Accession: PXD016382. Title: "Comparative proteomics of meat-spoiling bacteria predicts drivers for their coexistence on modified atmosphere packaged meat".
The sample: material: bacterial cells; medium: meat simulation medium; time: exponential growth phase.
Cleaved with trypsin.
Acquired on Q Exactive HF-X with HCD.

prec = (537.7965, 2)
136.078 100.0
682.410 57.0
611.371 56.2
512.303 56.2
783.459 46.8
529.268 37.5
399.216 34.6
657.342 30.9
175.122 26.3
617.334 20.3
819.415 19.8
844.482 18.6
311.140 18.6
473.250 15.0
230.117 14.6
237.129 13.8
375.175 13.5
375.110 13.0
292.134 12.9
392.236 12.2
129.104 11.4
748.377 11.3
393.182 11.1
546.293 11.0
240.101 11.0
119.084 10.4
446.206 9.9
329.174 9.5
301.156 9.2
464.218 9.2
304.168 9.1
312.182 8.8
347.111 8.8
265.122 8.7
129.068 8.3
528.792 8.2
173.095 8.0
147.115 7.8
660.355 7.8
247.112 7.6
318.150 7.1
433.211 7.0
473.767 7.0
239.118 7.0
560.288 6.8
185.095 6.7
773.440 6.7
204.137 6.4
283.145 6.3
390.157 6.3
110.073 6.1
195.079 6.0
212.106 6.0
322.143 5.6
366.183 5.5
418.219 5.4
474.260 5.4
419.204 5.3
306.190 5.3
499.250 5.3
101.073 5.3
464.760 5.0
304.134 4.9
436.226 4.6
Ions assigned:
- 175.12: y_1 +R
- 312.18: y_2 +H
- 399.22: y_3 +S
- 512.30: y_4 +I
- 611.37: y_5 +V
- 306.19: y_5(2+)
- 682.41: y_6 +A
- 783.46: y_7 +T
- 392.24: y_7(2+)
- 473.77: y_8(2+) +Y
- 129.07: b_2 +AG
- 292.13: b_3 +Y
- 393.18: b_4 +T
- 464.22: b_5 +A
- 464.76: y_8-18(2+)
- 375.18: b_4-18
- 446.21: b_5-18
- 101.07: a_2
- 436.23: a_5
- 528.79: p-18(2+)
- 173.10: int. TA
- 237.13: int. YT-28
- 247.11: int. YT-18
- 265.12: int. YT
- 304.13: int. GYT-18
- 322.14: int. GYT
- 110.07: immonium H
- 136.08: immonium Y
Rank 1: AGYTAVISHR, 0.99
Modified residues: none | Elemental formula: C47H75N15O14 | Protein: Enolase (eno, A0A1D2K5L8) | Location: 360-369 | Organism: Brochothrix thermosphacta | Precursor neutral mass: 1073.578 Da
Likely co-fragmented peptide: QQAMAIEER/2 at m/z 538.27, with y_2 304.17, y_3 433.21, y_4 546.29, y_5 617.33, y_6 748.38, y_7 819.42